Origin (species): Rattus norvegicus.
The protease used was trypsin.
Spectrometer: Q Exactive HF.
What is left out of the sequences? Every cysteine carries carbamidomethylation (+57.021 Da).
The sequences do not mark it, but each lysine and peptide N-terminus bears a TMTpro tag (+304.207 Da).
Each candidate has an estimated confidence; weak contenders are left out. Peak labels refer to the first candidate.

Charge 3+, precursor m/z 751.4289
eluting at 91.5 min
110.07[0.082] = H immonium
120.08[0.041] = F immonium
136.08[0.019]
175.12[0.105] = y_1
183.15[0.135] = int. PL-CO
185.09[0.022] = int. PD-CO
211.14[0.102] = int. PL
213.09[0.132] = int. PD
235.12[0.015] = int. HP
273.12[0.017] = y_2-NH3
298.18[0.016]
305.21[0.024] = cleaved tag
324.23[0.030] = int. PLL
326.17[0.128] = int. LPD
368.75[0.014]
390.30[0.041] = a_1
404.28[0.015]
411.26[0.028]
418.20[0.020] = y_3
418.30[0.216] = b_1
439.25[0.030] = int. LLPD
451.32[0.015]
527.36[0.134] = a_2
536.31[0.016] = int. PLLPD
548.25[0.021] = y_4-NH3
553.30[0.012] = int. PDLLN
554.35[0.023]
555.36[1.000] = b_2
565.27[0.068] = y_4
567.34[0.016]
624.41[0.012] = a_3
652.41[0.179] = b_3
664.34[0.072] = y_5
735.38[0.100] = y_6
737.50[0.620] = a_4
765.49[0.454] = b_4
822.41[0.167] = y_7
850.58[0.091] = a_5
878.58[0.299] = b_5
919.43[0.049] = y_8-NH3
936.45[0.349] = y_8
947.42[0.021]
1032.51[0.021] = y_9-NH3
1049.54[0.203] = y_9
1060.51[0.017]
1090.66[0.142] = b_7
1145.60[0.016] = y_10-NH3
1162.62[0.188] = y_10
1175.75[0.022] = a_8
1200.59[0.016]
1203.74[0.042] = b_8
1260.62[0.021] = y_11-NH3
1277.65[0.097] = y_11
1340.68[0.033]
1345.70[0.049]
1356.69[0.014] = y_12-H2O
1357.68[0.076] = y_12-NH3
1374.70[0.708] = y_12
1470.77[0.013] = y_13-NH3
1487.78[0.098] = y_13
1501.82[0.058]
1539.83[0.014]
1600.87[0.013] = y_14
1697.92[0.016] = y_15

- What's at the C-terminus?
  It is arginine (R).

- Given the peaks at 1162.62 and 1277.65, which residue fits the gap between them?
  With a residue mass of 115.03, aspartate (D) matches the gap of 115.03.

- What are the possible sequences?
  #1 LHPLLPDLLNSAVFQDR (0.99)